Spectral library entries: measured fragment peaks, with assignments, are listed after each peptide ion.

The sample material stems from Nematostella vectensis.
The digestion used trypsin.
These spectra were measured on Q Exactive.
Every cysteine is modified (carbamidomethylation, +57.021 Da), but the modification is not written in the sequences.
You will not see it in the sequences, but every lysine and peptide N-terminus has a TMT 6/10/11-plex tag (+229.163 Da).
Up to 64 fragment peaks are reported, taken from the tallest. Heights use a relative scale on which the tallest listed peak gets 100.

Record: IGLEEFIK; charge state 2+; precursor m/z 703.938
[230.169,100] <whole tag>
[175.119,38]
[343.253,32] <b1+>
[315.258,29] <a1+>
[120.081,20] <imm(F)>
[110.071,19]
[376.274,18] <y1+>
[1063.476,14]
[1252.743,11]
[1064.610,10] <y7+>
[176.159,10]
[965.546,9]
[442.322,9]
[771.442,8] <b5+>
[235.118,7]
[1062.475,7]
[1248.594,7]
[686.331,6]
[1249.723,6]
[513.357,6] <b3+>
[188.159,6]
[489.360,6] <y2+>
[918.512,5] <b6+>
[765.469,5] <y4+>
[158.092,5]
[136.075,5]
[636.425,5] <y3+>
[642.398,4] <b4+>
[248.180,4]
[112.087,3]
[894.509,3] <y5+>
[1031.588,3] <b7+>
[183.148,3]
[552.839,3]
[970.526,3]
[175.156,3]
[376.149,3]
[233.128,3]
[207.123,3]
[101.071,3]
[116.070,2]
[1047.451,2]
[102.055,2] <imm(E)>
[1177.696,2]
[158.136,2]
[496.295,2]
[1231.583,2]
[166.060,2]
[1247.589,2]
[685.325,2]
[330.164,2]
[229.185,2]
[487.292,2]
[115.086,2]
[414.326,2]
[538.598,2]
[884.926,2]
[273.118,2]
[718.393,2]
[821.443,2]
[417.263,2]
[460.190,1]
[229.117,1]
[173.149,1]
P(correct): 99%